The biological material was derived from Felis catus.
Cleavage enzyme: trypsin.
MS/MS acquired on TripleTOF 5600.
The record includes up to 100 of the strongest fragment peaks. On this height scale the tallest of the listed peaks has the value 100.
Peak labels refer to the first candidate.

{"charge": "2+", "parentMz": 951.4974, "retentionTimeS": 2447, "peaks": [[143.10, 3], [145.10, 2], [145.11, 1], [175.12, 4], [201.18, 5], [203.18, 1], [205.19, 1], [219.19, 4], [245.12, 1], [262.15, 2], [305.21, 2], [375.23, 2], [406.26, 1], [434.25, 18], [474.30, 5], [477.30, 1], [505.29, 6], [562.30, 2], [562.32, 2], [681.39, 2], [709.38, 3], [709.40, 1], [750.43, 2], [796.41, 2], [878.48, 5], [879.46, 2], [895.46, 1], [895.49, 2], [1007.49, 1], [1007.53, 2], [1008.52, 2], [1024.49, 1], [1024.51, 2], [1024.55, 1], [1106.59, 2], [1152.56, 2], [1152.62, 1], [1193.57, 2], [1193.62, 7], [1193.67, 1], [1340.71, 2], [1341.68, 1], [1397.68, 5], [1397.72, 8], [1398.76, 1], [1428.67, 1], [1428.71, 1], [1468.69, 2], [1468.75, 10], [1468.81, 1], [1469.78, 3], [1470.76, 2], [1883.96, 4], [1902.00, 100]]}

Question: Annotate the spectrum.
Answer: 175.12 y1; 262.15 y2; 375.23 y3; 474.30 y4; 750.43 y6; 878.48 y7; 1007.53 y8; 1106.59 y9; 1193.62 y10; 1340.71 y11; 1397.72 y12; 1468.75 y13; 434.25 b1; 505.29 b2; 562.32 b3; 709.38 b4; 796.41 b5; 895.49 b6; 1024.51 b7; 1152.56 b8; 1428.71 b10; 245.12 y2-NH3; 406.26 a1; 477.30 a2; 681.39 a4; 1902.00 precursor

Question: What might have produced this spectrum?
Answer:
1. [+304.2054]-EAGFSVEQFEVISR - secure, 99%

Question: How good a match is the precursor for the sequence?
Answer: Calculated m/z 951.4991 implies an error of -1.8 ppm.

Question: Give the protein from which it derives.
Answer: Nicotinamide N-methyltransferase (NNMT, A0ABI7ZDY4), residues 226 to 239.

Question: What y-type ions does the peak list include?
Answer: y1, y2, y3, y4, y6, y7, y8, y9, y10, y11, y12 and y13.